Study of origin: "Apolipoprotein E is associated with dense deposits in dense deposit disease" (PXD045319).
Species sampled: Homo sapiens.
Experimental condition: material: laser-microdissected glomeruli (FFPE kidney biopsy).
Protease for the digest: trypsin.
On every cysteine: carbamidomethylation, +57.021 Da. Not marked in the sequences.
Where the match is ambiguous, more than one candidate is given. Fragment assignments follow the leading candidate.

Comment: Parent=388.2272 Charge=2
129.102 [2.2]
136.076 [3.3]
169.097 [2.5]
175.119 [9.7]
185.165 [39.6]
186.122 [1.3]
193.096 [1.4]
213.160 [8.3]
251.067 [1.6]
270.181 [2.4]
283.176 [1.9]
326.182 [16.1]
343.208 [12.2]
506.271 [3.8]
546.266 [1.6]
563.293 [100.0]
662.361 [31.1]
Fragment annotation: 136.076 -> immonium Y, 169.097 -> int(PA), 175.119 -> y1, 185.165 -> a2, 213.160 -> b2, 270.181 -> b3, 326.182 -> y3-NH3, 343.208 -> y3, 506.271 -> y4, 546.266 -> y5-NH3, 563.293 -> y5, 662.361 -> y6
Ranking:
#1 IVGYPAR (confidence 0.99)
Chemical formula: C36H58N10O9 | Calculated monoisotopic mass: 774.4388 Da | Intensity explained: 96% | Backbone bonds with an ion: 5 of 6 | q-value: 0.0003 | Source protein: Exostosin-1 (EXT1, Q16394) | Protein positions: 589-595 | Precursor neutral mass: 774.440 Da | Order not fixed by the main ion series: P5-A6